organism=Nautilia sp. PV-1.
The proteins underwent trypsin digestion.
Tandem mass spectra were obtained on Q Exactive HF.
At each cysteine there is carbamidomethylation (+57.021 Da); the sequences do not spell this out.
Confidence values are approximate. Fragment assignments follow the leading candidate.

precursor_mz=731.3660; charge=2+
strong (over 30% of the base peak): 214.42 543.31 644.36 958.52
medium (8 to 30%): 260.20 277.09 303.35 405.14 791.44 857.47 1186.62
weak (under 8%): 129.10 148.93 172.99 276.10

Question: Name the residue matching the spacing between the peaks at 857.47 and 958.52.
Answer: A gap of 101.05 fits threonine (T), residue mass 101.05.

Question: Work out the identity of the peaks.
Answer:
260.20,y2
543.31,y5
644.36,y6
857.47,y8
958.52,y9
1186.62,y11
276.10,b3
405.14,b4
129.10,y1-H2O
277.09,int. M(ox)E

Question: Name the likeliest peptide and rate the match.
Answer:
1. AGM(ox)EVTNVTPGELK | 99%

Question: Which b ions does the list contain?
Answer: b3 and b4.